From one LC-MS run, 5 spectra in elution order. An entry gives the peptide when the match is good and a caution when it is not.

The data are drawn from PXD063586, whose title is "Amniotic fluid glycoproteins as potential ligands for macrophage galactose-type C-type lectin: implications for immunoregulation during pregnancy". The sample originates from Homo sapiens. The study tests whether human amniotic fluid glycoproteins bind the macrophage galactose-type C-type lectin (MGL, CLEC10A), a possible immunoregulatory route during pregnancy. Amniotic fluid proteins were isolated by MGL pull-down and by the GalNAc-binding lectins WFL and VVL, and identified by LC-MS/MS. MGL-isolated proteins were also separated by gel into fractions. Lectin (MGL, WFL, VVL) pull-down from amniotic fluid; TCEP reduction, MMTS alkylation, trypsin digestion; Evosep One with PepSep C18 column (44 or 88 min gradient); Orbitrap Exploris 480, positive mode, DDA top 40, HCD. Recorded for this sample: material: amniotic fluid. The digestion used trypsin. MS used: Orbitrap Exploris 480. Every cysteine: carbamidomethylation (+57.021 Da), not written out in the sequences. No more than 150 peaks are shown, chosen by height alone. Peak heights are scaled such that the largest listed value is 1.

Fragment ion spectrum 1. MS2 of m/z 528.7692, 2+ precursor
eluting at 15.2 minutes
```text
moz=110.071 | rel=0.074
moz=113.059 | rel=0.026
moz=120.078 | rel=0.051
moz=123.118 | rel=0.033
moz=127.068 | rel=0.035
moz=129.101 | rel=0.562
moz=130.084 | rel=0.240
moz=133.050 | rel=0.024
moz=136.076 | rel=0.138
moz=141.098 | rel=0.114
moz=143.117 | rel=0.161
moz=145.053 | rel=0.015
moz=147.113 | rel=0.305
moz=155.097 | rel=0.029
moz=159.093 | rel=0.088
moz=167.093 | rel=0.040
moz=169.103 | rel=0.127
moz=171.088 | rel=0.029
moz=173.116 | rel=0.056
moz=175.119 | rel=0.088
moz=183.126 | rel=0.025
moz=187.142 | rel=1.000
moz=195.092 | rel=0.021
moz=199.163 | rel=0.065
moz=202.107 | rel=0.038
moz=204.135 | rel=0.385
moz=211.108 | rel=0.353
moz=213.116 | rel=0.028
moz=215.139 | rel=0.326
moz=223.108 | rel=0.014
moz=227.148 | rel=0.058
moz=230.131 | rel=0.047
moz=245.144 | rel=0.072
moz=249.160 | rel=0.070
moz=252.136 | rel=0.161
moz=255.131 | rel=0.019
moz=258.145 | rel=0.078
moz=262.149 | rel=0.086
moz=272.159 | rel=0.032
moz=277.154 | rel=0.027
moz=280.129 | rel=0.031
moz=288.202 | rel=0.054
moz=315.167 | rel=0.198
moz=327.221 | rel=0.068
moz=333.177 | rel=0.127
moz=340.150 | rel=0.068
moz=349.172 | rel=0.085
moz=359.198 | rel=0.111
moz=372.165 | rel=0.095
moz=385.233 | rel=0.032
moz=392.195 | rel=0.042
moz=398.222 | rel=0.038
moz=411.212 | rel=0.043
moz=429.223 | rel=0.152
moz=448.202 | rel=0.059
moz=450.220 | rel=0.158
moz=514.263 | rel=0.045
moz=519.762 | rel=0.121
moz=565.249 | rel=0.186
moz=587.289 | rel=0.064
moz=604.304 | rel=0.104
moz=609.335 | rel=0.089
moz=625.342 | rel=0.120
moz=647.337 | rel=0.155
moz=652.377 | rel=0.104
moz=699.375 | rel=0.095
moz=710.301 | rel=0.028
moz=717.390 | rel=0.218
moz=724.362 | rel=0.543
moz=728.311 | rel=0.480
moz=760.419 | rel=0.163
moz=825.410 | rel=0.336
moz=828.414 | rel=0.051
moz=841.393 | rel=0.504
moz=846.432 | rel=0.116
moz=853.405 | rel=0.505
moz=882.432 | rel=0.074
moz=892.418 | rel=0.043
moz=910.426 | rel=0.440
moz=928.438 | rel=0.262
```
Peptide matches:
1) LD[Dehydrated]ELRDEGK	0.90
Calculated monoisotopic mass: 1055.5247 Da
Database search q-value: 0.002
Order taken from the database: L1-D2
Ion assignments: y1-H2O at 129.10, b6 at 724.36, b7 at 853.41, b8 at 910.43, y2 at 204.14, b2 at 211.11, a7 at 825.41, y1 at 147.11, y1-NH3 at 130.08, y6 at 717.39, y3-H2O at 315.17, y3 at 333.18, parent-H2O 2+ at 519.76, y7 at 846.43, y6 2+ at 359.20, y5 at 604.30, y6-H2O at 699.38, b5 at 609.34, a8 at 882.43, b3 at 340.15, y4 at 448.20, y7-H2O at 828.41, internal ELRD at 514.26, b8-H2O at 892.42

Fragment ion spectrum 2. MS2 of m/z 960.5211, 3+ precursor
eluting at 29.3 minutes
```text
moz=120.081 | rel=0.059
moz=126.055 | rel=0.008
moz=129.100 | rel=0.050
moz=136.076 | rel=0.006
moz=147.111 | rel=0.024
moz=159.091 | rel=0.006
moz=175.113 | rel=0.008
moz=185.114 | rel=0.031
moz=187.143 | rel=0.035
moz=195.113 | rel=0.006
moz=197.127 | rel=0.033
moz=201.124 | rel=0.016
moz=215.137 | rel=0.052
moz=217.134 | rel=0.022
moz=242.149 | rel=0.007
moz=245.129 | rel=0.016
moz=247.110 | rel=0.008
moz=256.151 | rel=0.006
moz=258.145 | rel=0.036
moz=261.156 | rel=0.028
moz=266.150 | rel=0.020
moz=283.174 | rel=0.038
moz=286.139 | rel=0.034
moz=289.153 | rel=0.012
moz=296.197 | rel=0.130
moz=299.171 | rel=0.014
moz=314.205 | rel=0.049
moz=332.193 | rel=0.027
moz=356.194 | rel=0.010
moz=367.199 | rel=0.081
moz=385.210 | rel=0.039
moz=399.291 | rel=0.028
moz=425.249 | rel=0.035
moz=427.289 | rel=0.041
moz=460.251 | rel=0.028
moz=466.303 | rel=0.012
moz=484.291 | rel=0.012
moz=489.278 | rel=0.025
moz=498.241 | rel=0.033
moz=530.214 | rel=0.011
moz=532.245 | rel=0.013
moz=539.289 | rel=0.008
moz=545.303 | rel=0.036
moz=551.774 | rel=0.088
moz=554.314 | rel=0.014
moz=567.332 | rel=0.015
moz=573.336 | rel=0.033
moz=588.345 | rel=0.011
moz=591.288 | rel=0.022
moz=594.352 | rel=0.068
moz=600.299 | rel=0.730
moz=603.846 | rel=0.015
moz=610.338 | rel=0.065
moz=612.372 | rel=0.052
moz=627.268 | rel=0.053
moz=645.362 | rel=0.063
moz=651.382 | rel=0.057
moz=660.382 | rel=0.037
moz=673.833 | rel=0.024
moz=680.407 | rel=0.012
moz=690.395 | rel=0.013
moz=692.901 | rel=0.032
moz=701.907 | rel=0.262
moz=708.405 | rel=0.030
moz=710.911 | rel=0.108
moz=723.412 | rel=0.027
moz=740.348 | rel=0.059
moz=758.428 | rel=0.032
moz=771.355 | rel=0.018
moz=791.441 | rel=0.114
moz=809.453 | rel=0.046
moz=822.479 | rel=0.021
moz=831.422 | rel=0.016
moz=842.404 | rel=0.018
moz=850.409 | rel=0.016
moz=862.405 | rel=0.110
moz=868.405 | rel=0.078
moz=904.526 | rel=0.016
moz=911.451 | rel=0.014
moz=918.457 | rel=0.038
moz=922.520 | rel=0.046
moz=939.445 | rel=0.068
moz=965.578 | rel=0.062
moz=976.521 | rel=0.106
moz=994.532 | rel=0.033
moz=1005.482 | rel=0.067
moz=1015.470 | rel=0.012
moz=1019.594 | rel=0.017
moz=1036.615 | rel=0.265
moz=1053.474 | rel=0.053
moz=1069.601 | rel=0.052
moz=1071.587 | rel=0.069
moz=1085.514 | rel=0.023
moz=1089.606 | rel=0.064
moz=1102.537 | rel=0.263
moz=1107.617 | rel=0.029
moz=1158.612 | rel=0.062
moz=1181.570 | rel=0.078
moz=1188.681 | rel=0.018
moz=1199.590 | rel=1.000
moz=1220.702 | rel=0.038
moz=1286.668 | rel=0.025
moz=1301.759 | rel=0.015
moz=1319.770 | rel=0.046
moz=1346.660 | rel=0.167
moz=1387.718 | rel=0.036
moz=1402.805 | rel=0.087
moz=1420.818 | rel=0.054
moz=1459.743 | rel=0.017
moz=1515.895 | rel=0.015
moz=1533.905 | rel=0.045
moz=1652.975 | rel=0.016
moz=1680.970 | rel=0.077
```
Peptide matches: no peptide assigned

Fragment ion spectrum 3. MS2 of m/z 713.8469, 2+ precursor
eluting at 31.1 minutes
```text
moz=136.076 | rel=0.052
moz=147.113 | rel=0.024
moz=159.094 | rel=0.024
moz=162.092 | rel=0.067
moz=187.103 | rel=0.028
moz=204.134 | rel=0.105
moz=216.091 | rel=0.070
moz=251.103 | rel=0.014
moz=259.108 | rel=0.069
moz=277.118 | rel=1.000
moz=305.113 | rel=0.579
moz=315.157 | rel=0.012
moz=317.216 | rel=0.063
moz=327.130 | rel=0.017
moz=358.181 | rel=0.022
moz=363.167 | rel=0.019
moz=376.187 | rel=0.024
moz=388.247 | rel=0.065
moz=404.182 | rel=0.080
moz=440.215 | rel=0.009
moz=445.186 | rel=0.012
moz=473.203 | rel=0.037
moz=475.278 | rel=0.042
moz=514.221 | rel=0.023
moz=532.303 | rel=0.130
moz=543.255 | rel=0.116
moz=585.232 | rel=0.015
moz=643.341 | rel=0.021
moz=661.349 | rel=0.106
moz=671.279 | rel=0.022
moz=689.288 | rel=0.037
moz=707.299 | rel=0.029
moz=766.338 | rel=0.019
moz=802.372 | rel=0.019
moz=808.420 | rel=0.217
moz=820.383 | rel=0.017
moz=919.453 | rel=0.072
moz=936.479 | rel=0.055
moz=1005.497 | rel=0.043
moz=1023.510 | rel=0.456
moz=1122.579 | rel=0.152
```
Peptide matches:
1) [Delta:H(2)C(2)]-DYVSQFEGSALGK	0.80
Ion assignments: a2 at 277.12, b2 at 305.11, y10 at 1023.51, y8 at 808.42, y11 at 1122.58, y7 at 661.35, y2 at 204.13, b3 at 404.18, y9-NH3 at 919.45, y3 at 317.22, y9 at 936.48, immonium Y at 136.08, y10-H2O at 1005.50, b4-H2O at 473.20, y1 at 147.11, a3 at 376.19, y7-H2O at 643.34, b6 at 766.34, internal SQF at 363.17

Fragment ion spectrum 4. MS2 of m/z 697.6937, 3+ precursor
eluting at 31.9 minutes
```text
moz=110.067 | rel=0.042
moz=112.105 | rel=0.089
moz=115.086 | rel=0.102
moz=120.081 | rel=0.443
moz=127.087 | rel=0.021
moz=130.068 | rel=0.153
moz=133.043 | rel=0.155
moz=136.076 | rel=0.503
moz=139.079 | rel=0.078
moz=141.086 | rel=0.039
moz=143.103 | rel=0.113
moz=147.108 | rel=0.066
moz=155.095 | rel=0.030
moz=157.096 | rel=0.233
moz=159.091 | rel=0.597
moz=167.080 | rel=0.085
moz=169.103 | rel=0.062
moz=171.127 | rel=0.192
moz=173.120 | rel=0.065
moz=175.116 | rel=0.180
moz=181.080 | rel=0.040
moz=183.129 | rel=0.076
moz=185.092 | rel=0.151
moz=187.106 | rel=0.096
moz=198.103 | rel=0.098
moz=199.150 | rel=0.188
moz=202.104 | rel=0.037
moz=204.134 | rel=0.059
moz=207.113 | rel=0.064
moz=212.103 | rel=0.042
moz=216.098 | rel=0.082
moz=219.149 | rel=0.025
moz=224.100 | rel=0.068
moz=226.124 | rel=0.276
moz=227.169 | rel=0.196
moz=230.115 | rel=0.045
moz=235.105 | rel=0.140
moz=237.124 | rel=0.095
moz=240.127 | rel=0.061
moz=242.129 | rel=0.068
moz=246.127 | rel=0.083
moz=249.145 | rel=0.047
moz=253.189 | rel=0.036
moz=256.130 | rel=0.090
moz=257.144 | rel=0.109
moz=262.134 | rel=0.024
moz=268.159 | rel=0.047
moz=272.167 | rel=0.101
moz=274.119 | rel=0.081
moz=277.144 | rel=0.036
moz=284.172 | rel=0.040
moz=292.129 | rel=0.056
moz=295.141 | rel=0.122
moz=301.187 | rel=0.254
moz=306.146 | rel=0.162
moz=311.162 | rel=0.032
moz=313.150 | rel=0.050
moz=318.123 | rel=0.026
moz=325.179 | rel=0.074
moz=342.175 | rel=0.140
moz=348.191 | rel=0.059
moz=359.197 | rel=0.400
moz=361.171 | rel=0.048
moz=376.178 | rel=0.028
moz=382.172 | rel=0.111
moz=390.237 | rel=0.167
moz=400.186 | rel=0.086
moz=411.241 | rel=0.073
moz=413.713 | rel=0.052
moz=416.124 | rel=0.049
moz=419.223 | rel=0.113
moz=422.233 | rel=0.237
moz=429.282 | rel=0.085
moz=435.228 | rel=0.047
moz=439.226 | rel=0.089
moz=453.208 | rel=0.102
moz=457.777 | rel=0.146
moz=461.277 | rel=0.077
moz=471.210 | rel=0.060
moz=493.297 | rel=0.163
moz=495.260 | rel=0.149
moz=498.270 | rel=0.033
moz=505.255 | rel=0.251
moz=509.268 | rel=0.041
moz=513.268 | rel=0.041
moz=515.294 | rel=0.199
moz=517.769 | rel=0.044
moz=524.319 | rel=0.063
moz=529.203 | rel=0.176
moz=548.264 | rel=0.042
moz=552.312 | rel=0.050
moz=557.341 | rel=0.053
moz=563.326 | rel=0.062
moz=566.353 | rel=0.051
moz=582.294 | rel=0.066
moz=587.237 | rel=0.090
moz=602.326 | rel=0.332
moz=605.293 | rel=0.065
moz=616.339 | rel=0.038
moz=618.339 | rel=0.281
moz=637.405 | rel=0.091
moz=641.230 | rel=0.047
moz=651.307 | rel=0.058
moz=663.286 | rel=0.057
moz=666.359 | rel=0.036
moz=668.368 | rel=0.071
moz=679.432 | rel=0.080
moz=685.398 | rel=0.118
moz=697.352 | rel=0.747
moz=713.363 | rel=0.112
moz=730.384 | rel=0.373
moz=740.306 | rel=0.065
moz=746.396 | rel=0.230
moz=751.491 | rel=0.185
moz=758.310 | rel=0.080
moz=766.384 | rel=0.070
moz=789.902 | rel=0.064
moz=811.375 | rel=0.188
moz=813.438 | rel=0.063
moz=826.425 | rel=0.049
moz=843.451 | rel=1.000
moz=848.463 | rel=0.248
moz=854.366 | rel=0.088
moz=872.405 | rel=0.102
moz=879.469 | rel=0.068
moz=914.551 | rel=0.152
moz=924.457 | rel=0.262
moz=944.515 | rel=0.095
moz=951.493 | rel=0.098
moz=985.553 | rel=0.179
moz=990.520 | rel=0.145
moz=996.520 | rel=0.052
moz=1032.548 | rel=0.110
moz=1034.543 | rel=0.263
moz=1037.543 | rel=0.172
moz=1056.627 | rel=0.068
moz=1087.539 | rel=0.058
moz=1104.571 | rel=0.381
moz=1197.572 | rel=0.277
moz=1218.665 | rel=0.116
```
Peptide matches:
1) [Delta:H(2)C(2)]-ASQSISSWLAWYQQKPGK	0.80
Ion assignments: immonium W at 159.09, immonium Y at 136.08, y8 at 1034.54, y3 at 301.19, y7 at 848.46, a2 at 157.10, y12 2+ at 746.40, b2 at 185.09, b5-H2O at 495.26, b3-H2O at 295.14, y6 at 685.40, y10 at 1218.67, b4-H2O at 382.17, y2-NH3 at 187.11, b4 at 400.19, b2-H2O at 167.08, y4 at 429.28, y6-NH3 at 668.37, b6-H2O at 582.29, y13 2+ at 789.90, y2 at 204.13, y5 at 557.34, b3 at 313.15, b5 at 513.27

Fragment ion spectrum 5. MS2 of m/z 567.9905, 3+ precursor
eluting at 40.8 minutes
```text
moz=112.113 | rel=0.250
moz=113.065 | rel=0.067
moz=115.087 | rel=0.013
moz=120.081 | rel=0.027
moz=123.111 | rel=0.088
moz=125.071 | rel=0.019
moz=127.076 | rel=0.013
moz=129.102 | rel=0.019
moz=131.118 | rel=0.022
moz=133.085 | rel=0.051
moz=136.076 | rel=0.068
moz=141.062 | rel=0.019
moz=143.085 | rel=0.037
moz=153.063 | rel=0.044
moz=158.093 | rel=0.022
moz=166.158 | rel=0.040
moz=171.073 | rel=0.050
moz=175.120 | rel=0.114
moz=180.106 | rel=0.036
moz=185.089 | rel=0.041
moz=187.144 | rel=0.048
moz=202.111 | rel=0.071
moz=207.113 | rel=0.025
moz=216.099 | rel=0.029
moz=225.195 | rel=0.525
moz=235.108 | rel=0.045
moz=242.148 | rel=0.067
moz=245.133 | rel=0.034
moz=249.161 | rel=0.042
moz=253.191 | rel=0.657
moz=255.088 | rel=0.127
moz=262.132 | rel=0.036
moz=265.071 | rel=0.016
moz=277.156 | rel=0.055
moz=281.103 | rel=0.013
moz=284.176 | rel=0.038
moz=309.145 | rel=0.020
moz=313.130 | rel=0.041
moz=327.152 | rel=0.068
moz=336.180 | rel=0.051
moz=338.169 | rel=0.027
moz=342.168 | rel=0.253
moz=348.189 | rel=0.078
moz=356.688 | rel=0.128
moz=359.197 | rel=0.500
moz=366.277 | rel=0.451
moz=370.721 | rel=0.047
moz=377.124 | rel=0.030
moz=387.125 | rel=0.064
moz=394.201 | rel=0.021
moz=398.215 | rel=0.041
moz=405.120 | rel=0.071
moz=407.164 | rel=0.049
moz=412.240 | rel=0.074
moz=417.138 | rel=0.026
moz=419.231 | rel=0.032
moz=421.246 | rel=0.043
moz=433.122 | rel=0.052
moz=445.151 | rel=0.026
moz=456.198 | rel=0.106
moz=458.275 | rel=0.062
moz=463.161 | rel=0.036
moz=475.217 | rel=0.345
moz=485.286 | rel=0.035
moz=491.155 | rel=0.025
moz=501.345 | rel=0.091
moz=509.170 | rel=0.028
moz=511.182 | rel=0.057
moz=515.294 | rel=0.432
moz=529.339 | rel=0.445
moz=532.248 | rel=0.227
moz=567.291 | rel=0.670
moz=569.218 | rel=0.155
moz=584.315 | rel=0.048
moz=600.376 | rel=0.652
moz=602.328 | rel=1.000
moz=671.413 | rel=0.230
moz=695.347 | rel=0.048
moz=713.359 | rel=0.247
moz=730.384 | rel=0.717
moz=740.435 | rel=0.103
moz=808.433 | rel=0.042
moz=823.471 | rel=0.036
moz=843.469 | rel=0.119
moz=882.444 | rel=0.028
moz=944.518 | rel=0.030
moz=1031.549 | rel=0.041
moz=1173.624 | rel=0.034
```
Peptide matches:
1) [Delta:H(2)C(2)]-LLIYAASTLQSGVPSR	0.90
Calculated monoisotopic mass: 1700.9461 Da
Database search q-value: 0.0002
Order taken from the database: L1-L2, P14-S15
Ion assignments: y6 at 602.33, y7 at 730.38, b2 at 253.19, b5 at 600.38, a2 at 225.20, b3 at 366.28, b4 at 529.34, y5 at 515.29, a1 at 112.11, y7-NH3 at 713.36, b6 at 671.41, y7-H2O 2+ at 356.69, y8 at 843.47, y1 at 175.12, b7-H2O at 740.44, a4 at 501.35, internal IYA at 348.19, immonium Y at 136.08, internal LQ at 242.15, y4 at 458.28, internal IY at 277.16, y6-H2O at 584.32, internal YA at 235.11, internal IY-CO at 249.16, y10 at 1031.55, y3 2+ at 180.11, y12 at 1173.62, internal IYAA at 419.23, y9 at 944.52, internal QS at 216.10, internal YA-CO at 207.11, y1-NH3 at 158.09